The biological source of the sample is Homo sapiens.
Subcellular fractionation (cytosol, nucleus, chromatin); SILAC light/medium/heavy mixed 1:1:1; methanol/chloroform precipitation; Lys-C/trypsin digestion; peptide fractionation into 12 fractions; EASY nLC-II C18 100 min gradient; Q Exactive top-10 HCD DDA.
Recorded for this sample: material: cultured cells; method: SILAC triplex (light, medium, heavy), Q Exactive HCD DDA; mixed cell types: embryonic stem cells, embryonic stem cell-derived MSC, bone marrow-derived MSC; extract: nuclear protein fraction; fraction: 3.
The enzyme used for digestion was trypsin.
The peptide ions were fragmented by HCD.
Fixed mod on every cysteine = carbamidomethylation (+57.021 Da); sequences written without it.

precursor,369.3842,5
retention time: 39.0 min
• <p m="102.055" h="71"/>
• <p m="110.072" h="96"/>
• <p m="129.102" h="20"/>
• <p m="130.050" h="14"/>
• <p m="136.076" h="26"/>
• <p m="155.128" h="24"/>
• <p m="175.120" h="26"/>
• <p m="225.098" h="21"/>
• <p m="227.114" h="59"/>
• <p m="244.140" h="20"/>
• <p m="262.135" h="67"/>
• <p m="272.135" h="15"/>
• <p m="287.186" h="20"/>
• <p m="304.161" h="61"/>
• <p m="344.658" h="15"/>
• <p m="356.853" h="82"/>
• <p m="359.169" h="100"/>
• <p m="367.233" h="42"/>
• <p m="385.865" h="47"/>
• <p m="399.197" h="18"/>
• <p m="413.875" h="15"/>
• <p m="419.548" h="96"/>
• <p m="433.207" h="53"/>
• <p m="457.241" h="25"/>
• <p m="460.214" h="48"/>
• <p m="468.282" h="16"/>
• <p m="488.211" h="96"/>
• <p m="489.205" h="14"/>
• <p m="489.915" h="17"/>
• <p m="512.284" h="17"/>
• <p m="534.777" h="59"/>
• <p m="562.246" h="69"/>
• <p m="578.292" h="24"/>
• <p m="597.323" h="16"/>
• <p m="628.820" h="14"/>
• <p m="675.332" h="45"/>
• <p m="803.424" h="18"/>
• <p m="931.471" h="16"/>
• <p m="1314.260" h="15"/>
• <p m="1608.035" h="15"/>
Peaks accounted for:
175.120	y1
304.161	y2
433.207	y3
562.246	y4
675.332	y5
803.424	y6
534.777	y8^2+
356.853	y8^3+
578.292	y9^2+
385.865	y9^3+
628.820	y10^2+
419.548	y10^3+
244.140	b2
359.169	b3
488.211	b4
457.241	y7-H2O^2+
227.114	b2-NH3
460.214	a4
225.098	internal SH
272.135	internal RD
102.055	immonium E
110.072	immonium H
What it could be:
* SRDEVTSHQKLEEER: very high
Mods: none; Elemental formula: C74H123N25O30; Monoisotopic mass: 1841.8868 Da; Precursor error: -1.2 ppm; Matched intensity: 75%; Bonds covered: 12 of 14; Protein's organism: Homo sapiens; Measured neutral mass: 1841.885 Da